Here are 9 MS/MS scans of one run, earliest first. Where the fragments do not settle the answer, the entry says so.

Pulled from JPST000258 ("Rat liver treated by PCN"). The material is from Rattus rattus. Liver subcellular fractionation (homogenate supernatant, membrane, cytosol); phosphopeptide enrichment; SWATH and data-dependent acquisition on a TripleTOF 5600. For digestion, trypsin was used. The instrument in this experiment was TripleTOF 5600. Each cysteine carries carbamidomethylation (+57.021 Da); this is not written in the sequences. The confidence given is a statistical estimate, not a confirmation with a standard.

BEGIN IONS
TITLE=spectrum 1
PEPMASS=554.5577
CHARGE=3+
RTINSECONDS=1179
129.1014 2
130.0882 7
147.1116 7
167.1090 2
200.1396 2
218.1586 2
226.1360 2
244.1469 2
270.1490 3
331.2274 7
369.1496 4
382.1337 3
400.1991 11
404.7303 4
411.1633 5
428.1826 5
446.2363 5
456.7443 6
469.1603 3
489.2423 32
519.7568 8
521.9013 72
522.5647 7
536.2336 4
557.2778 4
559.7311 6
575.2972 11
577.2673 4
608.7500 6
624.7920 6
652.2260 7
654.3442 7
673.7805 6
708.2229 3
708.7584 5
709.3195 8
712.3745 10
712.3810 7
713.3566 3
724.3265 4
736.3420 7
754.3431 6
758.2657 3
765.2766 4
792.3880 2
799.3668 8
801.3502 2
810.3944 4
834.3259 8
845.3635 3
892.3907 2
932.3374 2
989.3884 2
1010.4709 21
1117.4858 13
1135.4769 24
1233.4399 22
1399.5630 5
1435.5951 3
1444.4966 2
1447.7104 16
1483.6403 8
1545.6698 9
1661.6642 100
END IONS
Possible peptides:
1) RSS(+79.97)DGS(+79.97)LSHEDLAK, probability 0.55
2) RS(+79.97)SDGS(+79.97)LSHEDLAK, probability 0.40
Too few site-determining ions to place the modification firmly.
Measured neutral mass: 1660.651 Da
Matched peaks for the first candidate:
- 129.1014: y1-H2O
- 130.0882: y1-NH3
- 147.1116: y1
- 200.1396: y2-H2O
- 331.2274: y3
- 382.1337: int(HED)
- 400.1991: y7++
- 428.1826: b4-H3PO4
- 456.7443: y8++
- 469.1603: int(SHED)
- 519.7568: y10-H3PO4++
- 521.9013: precursor-H3PO4+++
- 557.2778: y5-H2O
- 559.7311: y10-H2O++
- 575.2972: y5
- 577.2673: y11-H3PO4++
- 673.7805: b12-H3PO4++
- 712.3745: y6
- 758.2657: b13++
- 765.2766: b7-H3PO4
- 989.3884: b9-H3PO4
- 1233.4399: b11-H3PO4
- 1444.4966: b12

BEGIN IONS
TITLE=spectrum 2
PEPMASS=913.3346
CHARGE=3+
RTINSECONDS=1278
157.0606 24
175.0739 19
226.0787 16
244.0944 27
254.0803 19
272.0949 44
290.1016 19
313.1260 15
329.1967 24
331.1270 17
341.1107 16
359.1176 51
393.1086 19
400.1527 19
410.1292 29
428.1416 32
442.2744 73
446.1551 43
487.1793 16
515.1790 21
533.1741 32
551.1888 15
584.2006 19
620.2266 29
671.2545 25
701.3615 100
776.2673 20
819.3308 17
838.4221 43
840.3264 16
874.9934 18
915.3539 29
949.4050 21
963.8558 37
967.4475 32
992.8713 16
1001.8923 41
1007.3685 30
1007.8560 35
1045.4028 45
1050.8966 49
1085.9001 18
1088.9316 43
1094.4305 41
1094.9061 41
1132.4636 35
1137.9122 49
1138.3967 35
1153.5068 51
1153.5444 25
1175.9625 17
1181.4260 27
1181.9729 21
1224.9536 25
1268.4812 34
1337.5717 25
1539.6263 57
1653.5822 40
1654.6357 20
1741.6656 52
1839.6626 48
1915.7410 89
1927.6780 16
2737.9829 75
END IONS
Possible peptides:
1) DSSSSSSSSSSDSDS(+79.97)DGEEHGSDIGPR, probability 0.75
2) DSSSSSSSSSSDS(+79.97)DSDGEEHGSDIGPR, probability 0.15
Too few site-determining ions to place the modification firmly.
Measured neutral mass: 2736.982 Da
Matched peaks for the first candidate:
- 175.0739: a2
- 290.1016: b3
- 329.1967: y3
- 359.1176: b4-H2O
- 442.2744: y4
- 446.1551: b5-H2O
- 533.1741: b6-H2O
- 551.1888: b6
- 620.2266: b7-H2O
- 701.3615: y7
- 838.4221: y8
- 874.9934: y26+++
- 963.8558: y18++
- 967.4475: y9
- 1001.8923: y20-H3PO4++
- 1007.3685: y19++
- 1045.4028: y21-H3PO4++
- 1050.8966: y20++
- 1085.9001: y21-NH3++
- 1088.9316: y22-H3PO4++
- 1132.4636: y23-H3PO4++
- 1137.9122: y22++
- 1153.5068: y11
- 1175.9625: y24-H3PO4++
- 1181.4260: y23++
- 1224.9536: y24++
- 1268.4812: y25++
- 1337.5717: y13-H3PO4
- 1539.6263: y15-H3PO4
- 1654.6357: y16-H3PO4
- 1741.6656: y17-H3PO4
- 1839.6626: y17
- 1915.7410: y19-H3PO4
- 2737.9829: precursor

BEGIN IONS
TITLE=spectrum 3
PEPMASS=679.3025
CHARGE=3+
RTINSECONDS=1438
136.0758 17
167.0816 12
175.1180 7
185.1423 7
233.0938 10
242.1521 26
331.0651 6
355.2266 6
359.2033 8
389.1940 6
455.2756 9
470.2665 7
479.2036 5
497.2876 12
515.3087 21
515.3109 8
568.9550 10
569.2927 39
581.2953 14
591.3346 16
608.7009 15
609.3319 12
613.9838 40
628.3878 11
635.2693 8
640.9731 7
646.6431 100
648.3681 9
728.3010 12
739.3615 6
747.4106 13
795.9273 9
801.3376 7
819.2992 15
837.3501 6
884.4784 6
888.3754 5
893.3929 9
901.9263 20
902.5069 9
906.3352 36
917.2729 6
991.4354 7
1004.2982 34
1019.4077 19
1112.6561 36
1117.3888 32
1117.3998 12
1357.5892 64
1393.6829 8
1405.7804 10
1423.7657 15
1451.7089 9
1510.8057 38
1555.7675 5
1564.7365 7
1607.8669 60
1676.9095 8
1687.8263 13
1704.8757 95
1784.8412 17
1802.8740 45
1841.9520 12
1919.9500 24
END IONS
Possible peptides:
1) YS(+79.97)PSQNS(+79.97)PIHHIPSRR, probability 0.90
2) YSPS(+79.97)QNS(+79.97)PIHHIPSRR, probability 0.05
Too few site-determining ions to place the modification firmly.
Monoisotopic mass: 2034.8826 Da | Intensity explained: 36% | Measured neutral mass: 2034.886 Da
Matched peaks for the first candidate:
- 136.0758: immonium Y
- 175.1180: y1
- 233.0938: b2-H3PO4
- 331.0651: b2
- 497.2876: y4-H2O
- 515.3087: y4
- 591.3346: y10-H3PO4++
- 628.3878: y5
- 646.6431: precursor-H3PO4+++
- 648.3681: y11-H3PO4++
- 902.5069: y7
- 1004.2982: b8-NH3
- 1112.6561: y9
- 1393.6829: y11
- 1423.7657: y12-H3PO4
- 1510.8057: y13-H3PO4
- 1607.8669: y14-H3PO4
- 1687.8263: y14-H2O

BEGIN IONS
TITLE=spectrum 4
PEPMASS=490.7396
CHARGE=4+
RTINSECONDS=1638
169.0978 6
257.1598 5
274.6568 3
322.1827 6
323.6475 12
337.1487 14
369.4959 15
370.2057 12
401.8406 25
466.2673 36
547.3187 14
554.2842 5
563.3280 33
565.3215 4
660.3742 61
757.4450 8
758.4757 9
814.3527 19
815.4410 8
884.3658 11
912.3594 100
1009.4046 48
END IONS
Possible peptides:
1) RRS(+79.97)PS(+79.97)PAPPPPPPPPPR, probability 0.90
Monoisotopic mass: 1958.9281 Da | Intensity explained: 69% | Measured neutral mass: 1958.929 Da
Matched peaks:
- 169.0978: int(PA)
- 322.1827: y6-NH3++
- 323.6475: b5-H3PO4++
- 369.4959: b9+++
- 401.8406: b10+++
- 563.3280: y5
- 660.3742: y6
- 757.4450: y7
- 912.3594: b7
- 1009.4046: b8

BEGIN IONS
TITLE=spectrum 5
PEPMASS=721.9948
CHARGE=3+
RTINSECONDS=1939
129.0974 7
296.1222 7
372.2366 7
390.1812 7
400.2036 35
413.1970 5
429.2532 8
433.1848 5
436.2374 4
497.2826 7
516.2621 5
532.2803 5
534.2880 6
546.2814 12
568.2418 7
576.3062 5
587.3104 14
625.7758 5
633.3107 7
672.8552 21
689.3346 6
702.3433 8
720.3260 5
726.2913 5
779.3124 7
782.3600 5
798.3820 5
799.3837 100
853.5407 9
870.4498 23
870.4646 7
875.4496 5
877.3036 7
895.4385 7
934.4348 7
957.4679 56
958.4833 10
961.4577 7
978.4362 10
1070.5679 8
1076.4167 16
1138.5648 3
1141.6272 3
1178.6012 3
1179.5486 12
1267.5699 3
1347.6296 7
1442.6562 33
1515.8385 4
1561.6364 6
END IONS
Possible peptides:
1) AKPS(+79.97)PAPS(+79.97)PTISAPDASGPQK, probability 0.90
Monoisotopic mass: 2162.9650 Da | Intensity explained: 45% | Measured neutral mass: 2162.963 Da
Matched peaks:
- 400.2036: y8++
- 429.2532: y4
- 587.3104: y6
- 689.3346: precursor-H3PO4+++
- 702.3433: y7
- 782.3600: y8-NH3
- 799.3837: y8
- 957.4679: y10
- 1070.5679: y11
- 1076.4167: b10-H2O

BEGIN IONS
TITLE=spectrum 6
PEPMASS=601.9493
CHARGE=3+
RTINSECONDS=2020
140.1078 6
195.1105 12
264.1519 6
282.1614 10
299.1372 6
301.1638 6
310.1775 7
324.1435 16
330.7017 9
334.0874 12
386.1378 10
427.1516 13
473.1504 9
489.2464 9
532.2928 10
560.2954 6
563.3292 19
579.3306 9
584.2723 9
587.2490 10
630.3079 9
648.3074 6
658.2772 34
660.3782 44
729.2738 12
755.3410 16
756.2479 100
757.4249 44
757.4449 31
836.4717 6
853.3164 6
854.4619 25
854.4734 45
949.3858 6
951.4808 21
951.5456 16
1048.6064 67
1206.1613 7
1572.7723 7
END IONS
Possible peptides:
1) RS(+79.97)PS(+79.97)PAPPPPPPPPPR, probability 0.90
Monoisotopic mass: 1802.8270 Da | Intensity explained: 53% | Measured neutral mass: 1802.826 Da
Matched peaks:
- 427.1516: b7++
- 563.3292: y5
- 658.2772: b6-H3PO4
- 660.3782: y6
- 756.2479: b6
- 757.4449: y7
- 853.3164: b7
- 854.4734: y8
- 951.5456: y9
- 1048.6064: y10

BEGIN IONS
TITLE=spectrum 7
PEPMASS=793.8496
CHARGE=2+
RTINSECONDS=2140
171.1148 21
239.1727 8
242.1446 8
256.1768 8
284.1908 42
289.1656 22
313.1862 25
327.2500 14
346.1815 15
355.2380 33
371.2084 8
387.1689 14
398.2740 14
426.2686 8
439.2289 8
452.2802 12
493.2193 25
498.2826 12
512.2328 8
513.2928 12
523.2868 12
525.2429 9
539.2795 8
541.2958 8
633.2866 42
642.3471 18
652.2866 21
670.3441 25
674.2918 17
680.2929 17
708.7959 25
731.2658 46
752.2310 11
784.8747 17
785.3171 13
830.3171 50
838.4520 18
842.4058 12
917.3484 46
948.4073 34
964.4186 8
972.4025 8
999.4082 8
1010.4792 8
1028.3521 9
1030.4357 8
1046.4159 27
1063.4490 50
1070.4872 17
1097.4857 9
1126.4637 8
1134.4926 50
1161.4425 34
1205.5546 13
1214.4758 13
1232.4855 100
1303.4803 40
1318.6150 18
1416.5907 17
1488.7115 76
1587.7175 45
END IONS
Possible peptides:
1) GILAADESVGT(+79.97)M(+15.99)GNR, probability 0.99
Monoisotopic mass: 1585.6807 Da | Intensity explained: 58% | Measured neutral mass: 1585.685 Da
Matched peaks:
- 171.1148: b2
- 289.1656: y2
- 346.1815: y3
- 355.2380: b4
- 426.2686: b5
- 493.2193: y4
- 523.2868: b6-H2O
- 541.2958: b6
- 633.2866: y6-H3PO4
- 642.3471: a7
- 670.3441: b7
- 708.7959: y13++
- 731.2658: y6
- 830.3171: y7
- 917.3484: y8
- 948.4073: y9-H3PO4
- 1046.4159: y9
- 1063.4490: y10-H3PO4
- 1134.4926: y11-H3PO4
- 1161.4425: y10
- 1214.4758: y11-H2O
- 1232.4855: y11
- 1303.4803: y12
- 1318.6150: y13-H3PO4
- 1416.5907: y13

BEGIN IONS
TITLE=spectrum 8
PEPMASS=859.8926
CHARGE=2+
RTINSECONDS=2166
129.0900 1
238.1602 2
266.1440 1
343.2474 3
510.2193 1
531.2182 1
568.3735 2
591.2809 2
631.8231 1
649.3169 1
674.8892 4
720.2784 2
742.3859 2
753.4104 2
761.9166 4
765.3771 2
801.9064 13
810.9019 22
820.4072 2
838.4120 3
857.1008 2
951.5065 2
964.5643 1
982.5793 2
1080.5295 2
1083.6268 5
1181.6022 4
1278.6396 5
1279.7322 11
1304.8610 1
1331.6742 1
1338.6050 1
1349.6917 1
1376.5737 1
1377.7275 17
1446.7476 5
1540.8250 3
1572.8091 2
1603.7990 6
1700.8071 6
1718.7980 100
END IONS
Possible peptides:
1) SSS(+79.97)PVTELTARS(+79.97)PVK, probability 0.65
2) S(+79.97)SSPVTELTARS(+79.97)PVK, probability 0.25
Too few site-determining ions to place the modification firmly.
Measured neutral mass: 1717.771 Da
Matched peaks for the first candidate:
- 631.8231: y11-H2O++
- 649.3169: y5-NH3
- 810.9019: precursor-H3PO4++
- 820.4072: y7-H2O
- 838.4120: y7
- 951.5065: y8
- 982.5793: y9-H3PO4
- 1080.5295: y9
- 1083.6268: y10-H3PO4
- 1181.6022: y10
- 1279.7322: y12-H3PO4
- 1376.5737: b12
- 1377.7275: y12
- 1446.7476: y13-H3PO4
- 1718.7980: precursor

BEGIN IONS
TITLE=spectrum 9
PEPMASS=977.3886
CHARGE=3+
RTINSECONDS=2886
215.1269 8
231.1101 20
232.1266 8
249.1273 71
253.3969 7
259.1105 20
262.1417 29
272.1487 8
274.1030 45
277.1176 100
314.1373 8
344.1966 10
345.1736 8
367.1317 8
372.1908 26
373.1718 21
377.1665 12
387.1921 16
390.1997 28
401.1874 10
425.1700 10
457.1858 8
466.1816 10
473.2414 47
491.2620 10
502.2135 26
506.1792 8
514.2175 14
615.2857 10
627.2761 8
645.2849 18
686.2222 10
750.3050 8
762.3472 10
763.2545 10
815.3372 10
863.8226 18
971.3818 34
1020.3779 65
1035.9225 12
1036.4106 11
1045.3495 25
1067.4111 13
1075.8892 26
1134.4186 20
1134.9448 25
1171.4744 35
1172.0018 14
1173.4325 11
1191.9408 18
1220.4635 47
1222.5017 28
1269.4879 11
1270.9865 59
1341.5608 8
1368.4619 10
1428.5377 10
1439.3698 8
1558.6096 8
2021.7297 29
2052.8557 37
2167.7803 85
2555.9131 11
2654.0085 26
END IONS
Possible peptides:
1) EFITGDVEPTDAESAWHS(+79.97)ENEEDDK, probability 0.95
Monoisotopic mass: 2929.1451 Da | Intensity explained: 66% | Measured neutral mass: 2929.144 Da
Matched peaks:
- 249.1273: a2
- 259.1105: b2-H2O
- 262.1417: y2
- 274.1030: int(TGD)
- 277.1176: b2
- 314.1373: int(PTD)
- 372.1908: b3-H2O
- 373.1718: int(TGDV)
- 377.1665: y3
- 390.1997: b3
- 473.2414: b4-H2O
- 514.2175: int(PTDAE)
- 645.2849: b6-H2O
- 863.8226: y14++
- 971.3818: precursor-H2O+++
- 1020.3779: y17++
- 1035.9225: y18-H3PO4++
- 1045.3495: y8
- 1075.8892: y18-H2O++
- 1134.4186: y19++
- 1171.4744: y21-H3PO4++
- 1191.9408: y20++
- 1220.4635: y21++
- 1270.9865: y22++
- 1341.5608: y11-H3PO4
- 1368.4619: y10
- 1428.5377: y12-H3PO4
- 2021.7297: y17-H2O
- 2052.8557: b18
- 2654.0085: y23